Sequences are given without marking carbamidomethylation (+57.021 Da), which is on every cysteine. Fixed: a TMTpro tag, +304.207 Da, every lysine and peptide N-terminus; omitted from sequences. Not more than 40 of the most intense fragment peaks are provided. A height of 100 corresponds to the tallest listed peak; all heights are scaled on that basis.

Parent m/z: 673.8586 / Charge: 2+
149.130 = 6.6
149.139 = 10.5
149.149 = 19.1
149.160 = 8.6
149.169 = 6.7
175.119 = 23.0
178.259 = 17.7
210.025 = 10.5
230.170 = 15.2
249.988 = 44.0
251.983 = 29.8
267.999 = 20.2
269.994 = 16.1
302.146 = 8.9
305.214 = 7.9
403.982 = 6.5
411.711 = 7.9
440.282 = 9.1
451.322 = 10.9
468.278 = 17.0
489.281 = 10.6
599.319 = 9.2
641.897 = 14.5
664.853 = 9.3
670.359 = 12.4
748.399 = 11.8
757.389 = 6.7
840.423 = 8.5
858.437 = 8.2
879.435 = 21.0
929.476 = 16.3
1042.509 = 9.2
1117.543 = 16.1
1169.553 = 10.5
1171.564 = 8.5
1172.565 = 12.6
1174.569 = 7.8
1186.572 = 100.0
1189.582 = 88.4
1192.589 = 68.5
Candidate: YMASTAVGSR
Reliability: confident, 99%
Other contenders: none
Modified residues: only the fixed ones
Elemental formula: C51[13C]7H96N14[15N]2O18S
Monoisotopic mass: 1345.6985 Da
Intensity explained: 24%
Bonds covered: 7 of 9
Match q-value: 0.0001
Source protein: Supervillin (Svil, Q8K4L3)
Position in protein: 1743-1752
Taxon: Mus musculus
Matched peaks:
149.130 = 6.6 "unassigned"
149.139 = 10.5 "unassigned"
149.149 = 19.1 "unassigned"
149.160 = 8.6 "unassigned"
149.169 = 6.7 "unassigned"
175.119 = 23.0 "y1"
178.259 = 17.7 "unassigned"
210.025 = 10.5 "unassigned"
230.170 = 15.2 "unassigned"
249.988 = 44.0 "unassigned"
251.983 = 29.8 "unassigned"
267.999 = 20.2 "unassigned"
269.994 = 16.1 "unassigned"
302.146 = 8.9 "y3-NH3"
305.214 = 7.9 "whole tag"
403.982 = 6.5 "unassigned"
411.711 = 7.9 "unassigned"
440.282 = 9.1 "a1"
451.322 = 10.9 "unassigned"
468.278 = 17.0 "b1"
489.281 = 10.6 "y5"
599.319 = 9.2 "b2"
641.897 = 14.5 "unassigned"
664.853 = 9.3 "p-H2O++"
670.359 = 12.4 "b3"
748.399 = 11.8 "y8"
757.389 = 6.7 "b4"
840.423 = 8.5 "b5-H2O"
858.437 = 8.2 "b5"
879.435 = 21.0 "y9"
929.476 = 16.3 "b6"
1042.509 = 9.2 "unassigned"
1117.543 = 16.1 "unassigned"
1169.553 = 10.5 "unassigned"
1171.564 = 8.5 "unassigned"
1172.565 = 12.6 "unassigned"
1174.569 = 7.8 "unassigned"
1186.572 = 100.0 "unassigned"
1189.582 = 88.4 "unassigned"
1192.589 = 68.5 "unassigned"

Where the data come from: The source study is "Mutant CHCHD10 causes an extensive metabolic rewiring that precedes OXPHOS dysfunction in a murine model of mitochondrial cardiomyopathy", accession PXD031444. organism=Mus musculus. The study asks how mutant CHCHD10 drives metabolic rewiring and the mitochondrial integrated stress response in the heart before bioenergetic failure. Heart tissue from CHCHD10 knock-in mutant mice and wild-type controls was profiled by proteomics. Conditions of this sample: material: heart. The peptides come from proteins digested with trypsin. Instrument used: Orbitrap Fusion Lumos. Fragmentation used: HCD.